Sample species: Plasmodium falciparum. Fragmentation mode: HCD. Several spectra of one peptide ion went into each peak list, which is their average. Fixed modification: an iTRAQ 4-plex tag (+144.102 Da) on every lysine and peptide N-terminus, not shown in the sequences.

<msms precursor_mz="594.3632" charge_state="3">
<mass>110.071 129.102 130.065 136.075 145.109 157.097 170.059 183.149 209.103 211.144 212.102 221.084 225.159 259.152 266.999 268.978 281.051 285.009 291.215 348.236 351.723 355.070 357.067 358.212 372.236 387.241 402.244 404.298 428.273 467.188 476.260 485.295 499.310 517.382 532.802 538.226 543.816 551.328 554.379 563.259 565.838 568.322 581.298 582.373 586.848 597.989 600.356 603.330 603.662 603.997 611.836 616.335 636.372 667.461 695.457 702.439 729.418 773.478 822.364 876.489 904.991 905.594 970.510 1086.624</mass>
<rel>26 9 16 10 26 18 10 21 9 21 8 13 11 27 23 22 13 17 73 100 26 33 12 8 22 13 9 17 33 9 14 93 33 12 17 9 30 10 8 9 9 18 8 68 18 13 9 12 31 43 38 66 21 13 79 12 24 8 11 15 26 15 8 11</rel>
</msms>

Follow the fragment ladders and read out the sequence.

Converting the precursor at m/z 594.3632 (3+) to neutral mass gives 1780.068 Da.

The y series is read from the C-terminus and starts from water plus a proton (19.018):
y1 291.215: +272.197 = K(+144.10)
y2 348.236: +57.021 = G
y3 485.295: +137.059 = H
y4 616.335: +131.040 = M
y5 729.418: +113.083 = L/I
y6 876.489: +147.071 = F
y8 1086.624: +210.135 = a gap (could be L/I + P, in either order)
Last y ion to whole peptide (MH+): 694.45 = a gap, not read here

The b-ion series, read from the N-terminus, with a start of 1.007 (one proton):
b1 259.152: +258.145 = N with the terminal +144.10
b2 372.236: +113.084 = L/I
b4 582.373: +210.137 = a gap (could be L/I + P, in either order)
b5 695.457: +113.084 = L/I
b7 905.594: +210.137 = a gap (could be L/I + P, in either order)

That gives NL(210.137 Da)L(210.137 Da)FLMHGK; these steps do not settle the rest. Each L may be isoleucine.

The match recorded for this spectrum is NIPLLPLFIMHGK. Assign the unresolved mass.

The gap of 210.137 is PL, calculated 210.137.
The gap of 210.137 is PL, calculated 210.137.
The whole peptide comes to 1780.068 Da, against 1780.068 measured.

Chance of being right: 99%
Interpreted peaks: 110.071: Imm-H, 145.109: intact tag, 183.149: int(IP-28), 211.144: int(IP), 259.152: b1, 291.215: y1, 348.236: y2, 358.212: int(PLF), 372.236: b2, 485.295: y3, 543.816: y8^2+, 554.379: a4, 582.373: b4, 600.356: y9^2+, 616.335: y4, 667.461: a5, 695.457: b5, 729.418: y5, 876.489: y6, 905.594: b7, 1086.624: y8